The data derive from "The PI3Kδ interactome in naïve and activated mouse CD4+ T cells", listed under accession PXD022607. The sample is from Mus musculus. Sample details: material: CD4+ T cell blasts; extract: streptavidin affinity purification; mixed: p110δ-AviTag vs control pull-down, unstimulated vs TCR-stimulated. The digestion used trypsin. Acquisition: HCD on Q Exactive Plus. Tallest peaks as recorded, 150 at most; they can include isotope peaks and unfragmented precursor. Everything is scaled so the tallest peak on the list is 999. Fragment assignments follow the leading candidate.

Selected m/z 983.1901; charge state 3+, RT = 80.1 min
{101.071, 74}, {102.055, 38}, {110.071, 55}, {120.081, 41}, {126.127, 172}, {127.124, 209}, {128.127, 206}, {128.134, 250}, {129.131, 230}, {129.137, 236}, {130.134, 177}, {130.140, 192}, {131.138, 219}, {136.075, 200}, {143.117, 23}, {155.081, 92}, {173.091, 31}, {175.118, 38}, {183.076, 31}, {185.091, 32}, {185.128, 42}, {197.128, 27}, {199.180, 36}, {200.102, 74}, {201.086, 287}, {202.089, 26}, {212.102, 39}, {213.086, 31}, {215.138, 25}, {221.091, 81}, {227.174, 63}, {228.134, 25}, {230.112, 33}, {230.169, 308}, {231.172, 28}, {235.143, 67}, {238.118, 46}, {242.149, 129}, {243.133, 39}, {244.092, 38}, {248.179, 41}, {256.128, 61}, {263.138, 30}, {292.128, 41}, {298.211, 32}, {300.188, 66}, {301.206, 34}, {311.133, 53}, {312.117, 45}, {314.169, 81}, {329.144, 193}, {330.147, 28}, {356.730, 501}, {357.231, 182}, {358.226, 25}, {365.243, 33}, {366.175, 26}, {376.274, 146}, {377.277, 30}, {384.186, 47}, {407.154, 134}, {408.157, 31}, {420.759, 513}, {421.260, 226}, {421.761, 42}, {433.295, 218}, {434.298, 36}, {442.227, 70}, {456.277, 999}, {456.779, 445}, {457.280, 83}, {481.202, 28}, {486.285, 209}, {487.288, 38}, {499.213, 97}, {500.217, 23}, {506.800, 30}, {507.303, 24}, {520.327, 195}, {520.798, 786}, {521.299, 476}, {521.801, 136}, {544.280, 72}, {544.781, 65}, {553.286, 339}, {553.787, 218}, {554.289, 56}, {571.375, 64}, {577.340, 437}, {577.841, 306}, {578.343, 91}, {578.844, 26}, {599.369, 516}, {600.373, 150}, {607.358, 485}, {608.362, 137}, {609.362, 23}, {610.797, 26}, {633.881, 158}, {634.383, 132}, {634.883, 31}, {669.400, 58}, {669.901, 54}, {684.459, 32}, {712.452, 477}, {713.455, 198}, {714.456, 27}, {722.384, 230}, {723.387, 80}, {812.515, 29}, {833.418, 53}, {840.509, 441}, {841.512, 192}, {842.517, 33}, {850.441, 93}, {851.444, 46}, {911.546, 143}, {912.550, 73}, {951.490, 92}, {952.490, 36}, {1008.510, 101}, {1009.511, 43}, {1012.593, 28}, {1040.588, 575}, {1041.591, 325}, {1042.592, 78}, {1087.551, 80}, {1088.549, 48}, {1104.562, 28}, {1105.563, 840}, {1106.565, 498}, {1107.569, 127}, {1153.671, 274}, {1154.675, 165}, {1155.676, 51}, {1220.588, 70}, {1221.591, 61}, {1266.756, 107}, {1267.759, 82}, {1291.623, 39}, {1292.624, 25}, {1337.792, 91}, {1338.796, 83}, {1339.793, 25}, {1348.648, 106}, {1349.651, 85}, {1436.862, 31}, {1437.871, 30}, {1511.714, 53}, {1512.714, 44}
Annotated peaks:
101.071 → imm(Q)
102.055 → imm(E)
126.127 → reporter
127.124 → reporter
128.127 → reporter
128.134 → reporter
129.131 → reporter
129.137 → reporter
130.134 → reporter
130.140 → reporter
131.138 → reporter
136.075 → imm(Y)
155.081 → internal PG
173.091 → internal AE-CO
183.076 → internal AE-H2O
185.091 → internal DP-CO
185.128 → internal LA
199.180 → internal IL-CO
200.102 → internal QA
201.086 → internal AE
202.089 → internal AE+i
212.102 → internal TQ-H2O
213.086 → internal DP
215.138 → internal EL-CO
221.091 → internal YG
227.174 → internal IL
230.112 → internal TQ
230.169 → cleaved tag
231.172 → cleaved tag+i
235.143 → internal VY-CO
238.118 → internal PGT-H2O
242.149 → internal QI
243.133 → internal EL
244.092 → internal QD
256.128 → internal PGT
263.138 → internal VY
292.128 → internal YGA
298.211 → internal LLA
301.206 → b1
311.133 → internal QAE-H2O
314.169 → internal AEL
329.144 → internal QAE
330.147 → internal QAE+i
358.226 → b2
376.274 → y1
377.277 → y1+i
384.186 → internal PGTQ
407.154 → internal YGAD
408.157 → internal YGAD+i
433.295 → y2
434.298 → y2+i
442.227 → internal LQAE
486.285 → b3
487.288 → b3+i
499.213 → internal PGTQD
500.217 → internal PGTQD+i
520.327 → y3
544.280 → y9-H2O²⁺
544.781 → y9-H2O²⁺+i
553.286 → y9²⁺
553.787 → y9²⁺+i
554.289 → y9²⁺+2i
571.375 → a4
599.369 → b4
600.373 → b4+i
607.358 → y4
608.362 → y4+i
609.362 → y4+2i
610.797 → y10²⁺
684.459 → a5
712.452 → b5
713.455 → b5+i
714.456 → b5+2i
722.384 → y5
723.387 → y5+i
812.515 → a6
833.418 → y6-NH3
840.509 → b6
841.512 → b6+i
842.517 → b6+2i
850.441 → y6
851.444 → y6+i
911.546 → b7
912.550 → b7+i
951.490 → y7
952.490 → y7+i
1008.510 → y8
1009.511 → y8+i
1012.593 → a8
1040.588 → b8
1041.591 → b8+i
1042.592 → b8+2i
1087.551 → y9-H2O
1088.549 → y9-H2O+i
1105.563 → y9
1106.565 → y9+i
1107.569 → y9+2i
1153.671 → b9
1154.675 → b9+i
1155.676 → b9+2i
1220.588 → y10
1221.591 → y10+i
1266.756 → b10
1267.759 → b10+i
1291.623 → y11
1292.624 → y11+i
1337.792 → b11
1338.796 → b11+i
1339.793 → b11+2i
1348.648 → y12
1349.651 → y12+i
1436.862 → b12
1437.871 → b12+i
1511.714 → y13
1512.714 → y13+i
Possible sequences:
1. [TMT6plex]-AGQILQAELLAVYGADPGTQDSSGK[TMT6plex]	99%
Molecular formula: C123[13C]8H213N31[15N]2O43; Theoretical neutral mass: 2946.5704 Da; Share of listed intensity explained: 70%; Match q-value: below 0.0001; Source protein: ARF GTPase-activating protein GIT2 (Git2, Q9JLQ2); Position in protein: 177-201; Species: Mus musculus; Measured neutral mass: 2946.548 Da; Order taken from the database: none